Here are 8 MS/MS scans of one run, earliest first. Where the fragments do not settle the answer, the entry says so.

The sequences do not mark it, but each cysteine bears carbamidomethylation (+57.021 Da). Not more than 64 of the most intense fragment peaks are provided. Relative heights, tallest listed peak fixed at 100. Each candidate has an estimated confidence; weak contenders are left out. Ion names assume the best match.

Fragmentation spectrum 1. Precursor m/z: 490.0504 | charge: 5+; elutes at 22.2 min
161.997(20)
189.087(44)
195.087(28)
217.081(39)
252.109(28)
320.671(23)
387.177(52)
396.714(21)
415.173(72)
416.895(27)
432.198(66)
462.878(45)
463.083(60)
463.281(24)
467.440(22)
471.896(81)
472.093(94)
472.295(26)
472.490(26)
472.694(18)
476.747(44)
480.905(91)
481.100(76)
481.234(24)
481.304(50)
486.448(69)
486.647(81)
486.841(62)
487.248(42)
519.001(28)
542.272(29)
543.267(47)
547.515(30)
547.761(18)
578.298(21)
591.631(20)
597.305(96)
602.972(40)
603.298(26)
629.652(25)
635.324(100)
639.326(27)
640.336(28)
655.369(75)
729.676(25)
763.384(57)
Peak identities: 195.087 b2, 252.109 b3, 320.671 y5^2, 387.177 a4, 415.173 b4, 486.448 p-H2O^5, 486.647 p-NH3^5, 542.272 y9^2, 543.267 b5, 597.305 y10-H2O^2, 602.972 b15^3, 635.324 y15^3, 640.336 y5, 729.676 b18^3
Sequence: HGGYKPTDK(+114.04)HKTDLNHENLK, 50% / HGGYKPTDKHK(+114.04)TDLNHENLK, 35%
Positional isomers that this scan does not fully resolve.

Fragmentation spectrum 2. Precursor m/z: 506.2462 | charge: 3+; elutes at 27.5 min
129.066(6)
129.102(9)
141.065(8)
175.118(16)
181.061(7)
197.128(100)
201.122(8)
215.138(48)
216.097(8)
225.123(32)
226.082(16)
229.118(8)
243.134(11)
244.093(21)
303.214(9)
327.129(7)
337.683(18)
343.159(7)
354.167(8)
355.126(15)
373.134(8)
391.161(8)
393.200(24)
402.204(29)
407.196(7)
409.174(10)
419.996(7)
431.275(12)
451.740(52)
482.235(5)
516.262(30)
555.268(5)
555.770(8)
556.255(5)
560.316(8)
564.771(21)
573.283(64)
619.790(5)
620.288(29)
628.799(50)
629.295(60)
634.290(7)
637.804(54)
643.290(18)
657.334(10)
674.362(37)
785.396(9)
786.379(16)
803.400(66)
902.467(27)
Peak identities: 175.118 y1, 201.122 internal-EV-CO, 215.138 a2, 216.097 internal-EN-CO, 225.123 b2-H2O, 226.082 internal-EN-H2O, 229.118 internal-EV, 243.134 b2, 244.093 internal-EN, 303.214 y2, 337.683 y5^2, 343.159 internal-NEV, 354.167 b3-H2O, 355.126 internal-ENE-H2O, 373.134 internal-ENE, 393.200 y6-H2O^2, 402.204 y6^2, 431.275 y3, 451.740 y7^2, 516.262 y8^2, 560.316 y4, 564.771 y9-NH3^2, 573.283 y9^2, 628.799 y10-H2O^2, 629.295 y10-NH3^2, 637.804 y10^2, 657.334 y5-NH3, 674.362 y5, 785.396 y6-H2O, 786.379 y6-NH3, 803.400 y6, 902.467 y7
Sequence: ELENEVENEQKR, 99%
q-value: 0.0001

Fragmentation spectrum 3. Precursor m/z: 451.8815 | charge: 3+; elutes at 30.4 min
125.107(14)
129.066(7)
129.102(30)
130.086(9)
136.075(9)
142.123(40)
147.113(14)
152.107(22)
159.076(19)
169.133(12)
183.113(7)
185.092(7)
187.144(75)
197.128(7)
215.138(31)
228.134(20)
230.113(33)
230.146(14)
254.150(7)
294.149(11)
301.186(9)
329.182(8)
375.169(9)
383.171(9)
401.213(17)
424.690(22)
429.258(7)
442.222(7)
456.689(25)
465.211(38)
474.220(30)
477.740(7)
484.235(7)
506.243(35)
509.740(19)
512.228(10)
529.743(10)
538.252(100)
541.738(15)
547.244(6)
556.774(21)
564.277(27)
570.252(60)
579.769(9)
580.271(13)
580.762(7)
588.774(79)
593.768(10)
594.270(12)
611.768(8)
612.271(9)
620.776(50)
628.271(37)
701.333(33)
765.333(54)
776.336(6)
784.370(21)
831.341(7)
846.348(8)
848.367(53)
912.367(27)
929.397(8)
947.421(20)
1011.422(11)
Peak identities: 129.102 y1-H2O, 130.086 y1-NH3, 136.075 immonium Y, 147.113 y1, 187.144 a2, 197.128 b2-H2O, 215.138 b2, 228.134 internal-GAV, 230.113 internal-TGA, 254.150 b3-H2O, 294.149 y2, 329.182 internal-TGAV, 375.169 internal-GAVM(+15.99), 383.171 y6^2, 401.213 y4-CH4SO, 424.690 y7-CH4SO^2, 456.689 y7^2, 465.211 y4, 509.740 y9-CH4SO^2, 538.252 y10-CH4SO^2, 541.738 y9^2, 564.277 y5-CH4SO, 570.252 y10^2, 588.774 y11-CH4SO^2, 611.768 y11-H2O^2, 612.271 y11-H2O^2 isotope, 620.776 y11^2, 628.271 y5, 701.333 y6-CH4SO, 765.333 y6, 848.367 y7-CH4SO, 912.367 y7
Sequence: LTGAVM(+15.99)HYGNM(+15.99)K, 99%
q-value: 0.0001

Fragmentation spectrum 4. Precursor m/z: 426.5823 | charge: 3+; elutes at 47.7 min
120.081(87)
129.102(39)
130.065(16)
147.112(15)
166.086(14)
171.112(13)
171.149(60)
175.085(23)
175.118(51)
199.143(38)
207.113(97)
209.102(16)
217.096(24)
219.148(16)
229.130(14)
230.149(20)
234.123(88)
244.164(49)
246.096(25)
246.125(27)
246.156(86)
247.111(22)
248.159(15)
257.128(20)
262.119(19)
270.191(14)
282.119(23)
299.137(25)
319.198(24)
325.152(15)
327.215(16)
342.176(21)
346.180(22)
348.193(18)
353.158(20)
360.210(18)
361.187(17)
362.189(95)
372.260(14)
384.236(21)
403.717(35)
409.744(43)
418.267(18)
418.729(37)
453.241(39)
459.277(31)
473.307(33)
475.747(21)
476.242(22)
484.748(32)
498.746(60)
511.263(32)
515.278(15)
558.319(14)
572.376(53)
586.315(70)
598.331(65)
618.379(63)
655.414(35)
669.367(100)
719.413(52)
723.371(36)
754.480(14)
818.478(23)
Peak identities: 120.081 immonium F, 129.102 y1-H2O, 147.112 y1, 234.123 a2, 244.164 y2, 262.119 b2, 346.180 internal-VVM(+15.99), 360.210 y6^2, 361.187 b3, 372.260 y3, 409.744 y7^2, 459.277 y8^2, 473.307 y4, 572.376 y5, 655.414 y6-CH4SO, 719.413 y6, 754.480 y7-CH4SO, 818.478 y7
Sequence: NFVVVM(+15.99)VTKPK, 99%
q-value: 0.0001

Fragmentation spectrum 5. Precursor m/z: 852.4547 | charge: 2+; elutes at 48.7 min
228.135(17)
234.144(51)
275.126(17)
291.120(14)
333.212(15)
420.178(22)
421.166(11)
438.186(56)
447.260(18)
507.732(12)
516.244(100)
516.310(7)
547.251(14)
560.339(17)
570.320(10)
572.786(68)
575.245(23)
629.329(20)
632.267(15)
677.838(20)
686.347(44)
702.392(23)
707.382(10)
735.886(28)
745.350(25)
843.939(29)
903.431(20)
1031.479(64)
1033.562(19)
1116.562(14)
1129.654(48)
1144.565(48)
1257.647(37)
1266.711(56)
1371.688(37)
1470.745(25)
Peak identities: 228.135 internal-LN, 234.144 y2, 275.126 internal-HH, 333.212 y3, 420.178 b3-H2O, 421.166 b3-NH3, 438.186 b3, 447.260 y4, 507.732 b9-NH3^2, 516.244 b9^2, 547.251 a4, 560.339 y5, 572.786 b10^2, 575.245 b4, 629.329 b11^2, 632.267 b5, 677.838 b12-NH3^2, 686.347 b12^2, 702.392 y13^2, 735.886 b13^2, 745.350 b6, 843.939 p-NH3^2, 903.431 b8, 1031.479 b9, 1116.562 a10, 1129.654 y11, 1144.565 b10, 1257.647 b11, 1266.711 y12, 1371.688 b12, 1470.745 b13
Sequence: NWHHGLSAQILNVKS, 99%
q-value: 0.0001

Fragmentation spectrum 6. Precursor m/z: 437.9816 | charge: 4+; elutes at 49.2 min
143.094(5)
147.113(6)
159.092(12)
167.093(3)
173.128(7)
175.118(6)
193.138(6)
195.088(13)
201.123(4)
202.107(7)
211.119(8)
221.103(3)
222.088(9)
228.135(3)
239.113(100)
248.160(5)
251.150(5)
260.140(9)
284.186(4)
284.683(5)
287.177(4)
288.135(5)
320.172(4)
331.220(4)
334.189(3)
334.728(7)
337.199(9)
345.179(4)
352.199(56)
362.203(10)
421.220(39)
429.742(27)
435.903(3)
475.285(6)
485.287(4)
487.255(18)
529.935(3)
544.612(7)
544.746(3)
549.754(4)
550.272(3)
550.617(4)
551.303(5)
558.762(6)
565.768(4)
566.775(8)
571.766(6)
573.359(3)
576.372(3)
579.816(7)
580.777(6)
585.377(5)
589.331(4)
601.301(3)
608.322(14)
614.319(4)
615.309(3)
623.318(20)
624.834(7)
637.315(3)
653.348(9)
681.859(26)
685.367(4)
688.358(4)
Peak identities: 159.092 immonium W, 173.128 a2, 175.118 y1, 201.123 b2, 287.177 y4^2, 331.220 y2, 429.742 y7^2, 487.255 y8^2, 550.617 y12^3, 608.322 y9^2, 681.859 y10^2, 685.367 y5-NH3
Sequence: VTWFK(+114.04)DGVEIERR, 99%
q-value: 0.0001

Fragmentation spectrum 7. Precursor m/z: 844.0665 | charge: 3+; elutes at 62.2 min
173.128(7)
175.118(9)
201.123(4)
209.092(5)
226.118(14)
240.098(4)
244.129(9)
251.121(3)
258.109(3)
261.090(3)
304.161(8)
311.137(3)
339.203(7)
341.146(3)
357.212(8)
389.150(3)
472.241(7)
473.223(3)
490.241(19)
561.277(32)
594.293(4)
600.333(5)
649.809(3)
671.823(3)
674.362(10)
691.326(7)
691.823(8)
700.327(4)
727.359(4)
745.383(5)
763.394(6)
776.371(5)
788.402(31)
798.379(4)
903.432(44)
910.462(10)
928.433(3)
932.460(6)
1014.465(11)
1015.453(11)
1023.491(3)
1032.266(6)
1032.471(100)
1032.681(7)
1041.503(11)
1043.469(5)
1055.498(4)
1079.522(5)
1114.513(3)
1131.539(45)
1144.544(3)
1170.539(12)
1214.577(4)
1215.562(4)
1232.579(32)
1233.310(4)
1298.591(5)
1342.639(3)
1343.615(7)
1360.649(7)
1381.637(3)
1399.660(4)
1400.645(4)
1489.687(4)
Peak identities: 173.128 internal-TV-CO, 175.118 y1, 201.123 internal-TV, 226.118 b2-H2O, 240.098 internal-EQ-H2O, 244.129 b2, 258.109 internal-EQ, 261.090 internal-ME, 304.161 y2, 311.137 internal-YF, 339.203 b3-H2O, 357.212 b3, 389.150 internal-MEQ, 472.241 b4, 490.241 y3, 561.277 y4, 600.333 b5, 649.809 b10^2, 671.823 y11-H2O^2, 674.362 y5, 691.326 b11-H2O^2, 691.823 b11-NH3^2, 700.327 b11^2, 745.383 b6-H2O, 763.394 b6, 788.402 y6, 903.432 y7, 910.462 b7, 1014.465 y8-H2O, 1015.453 y8-NH3, 1023.491 b8-H2O, 1032.471 y8, 1041.503 b8, 1114.513 y9-NH3, 1131.539 y9, 1170.539 b9, 1214.577 y10-H2O, 1215.562 y10-NH3, 1232.579 y10, 1298.591 b10, 1342.639 y11-H2O, 1343.615 y11-NH3, 1360.649 y11, 1381.637 b11-H2O, 1399.660 b11, 1489.687 y12
Sequence: DKLDKYFMEQTVEDNLAWER, 99%
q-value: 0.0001

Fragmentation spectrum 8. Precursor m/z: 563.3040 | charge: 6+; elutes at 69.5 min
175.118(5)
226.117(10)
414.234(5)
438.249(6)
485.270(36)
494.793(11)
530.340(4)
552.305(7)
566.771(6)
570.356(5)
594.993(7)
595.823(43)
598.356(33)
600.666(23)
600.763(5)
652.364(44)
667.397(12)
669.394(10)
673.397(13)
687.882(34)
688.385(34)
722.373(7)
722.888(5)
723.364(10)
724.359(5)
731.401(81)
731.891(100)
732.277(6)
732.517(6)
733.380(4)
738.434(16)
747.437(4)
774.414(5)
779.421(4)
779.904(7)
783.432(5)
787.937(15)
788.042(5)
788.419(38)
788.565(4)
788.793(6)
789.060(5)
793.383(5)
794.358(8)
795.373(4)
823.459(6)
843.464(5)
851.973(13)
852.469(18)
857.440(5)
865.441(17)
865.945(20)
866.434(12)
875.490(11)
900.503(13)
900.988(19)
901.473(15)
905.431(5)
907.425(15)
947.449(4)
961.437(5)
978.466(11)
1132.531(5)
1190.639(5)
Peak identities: 175.118 y1, 226.117 internal-PGA, 414.234 b4, 438.249 y6^2, 485.270 b5, 494.793 y7^2, 530.340 y3, 552.305 y8^2, 570.356 a6, 595.823 y9^2, 598.356 b6, 600.666 y16^3, 652.364 y10^2, 667.397 y4, 669.394 b7, 687.882 y11^2, 688.385 y11^2 isotope, 722.888 y12-NH3^2, 723.364 b15-NH3^2, 731.401 y12^2, 738.434 y5, 779.421 y13-NH3^2, 779.904 b16-NH3^2, 783.432 b8, 787.937 y13^2, 788.419 b16^2, 823.459 y14^2, 843.464 y15-NH3^2, 851.973 y15^2, 852.469 y15^2 isotope, 865.441 b18^2, 865.945 b18^2 isotope, 875.490 y6, 900.503 y16^2, 1190.639 y9
Sequence: KVADALANAAGHLDDLPGALSALSDLHAHK(+114.04)LR, 99%
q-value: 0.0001

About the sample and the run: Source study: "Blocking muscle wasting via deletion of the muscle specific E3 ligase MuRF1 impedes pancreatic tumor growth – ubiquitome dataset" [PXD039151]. Organism(s): Mus musculus. The study asks whether the muscle-specific E3 ubiquitin ligase MuRF1 is required for muscle wasting caused by pancreatic cancer. Wild-type and MuRF1 knockout mice received orthotopic KPC pancreatic tumor cells or saline (sham), and tibialis anterior muscles were collected over tumor progression. This dataset covers the ubiquitinome, measured on pooled muscle samples per group. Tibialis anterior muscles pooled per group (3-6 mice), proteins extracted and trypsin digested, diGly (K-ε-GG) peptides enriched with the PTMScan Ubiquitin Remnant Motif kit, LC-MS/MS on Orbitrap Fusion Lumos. Conditions of this sample: material: tibialis anterior muscle (pooled); extract: diGly (K-ε-GG) ubiquitin remnant peptide enrichment. The proteins were cleaved with trypsin. Instrument used: Orbitrap Fusion Lumos. Fragmentation used: HCD.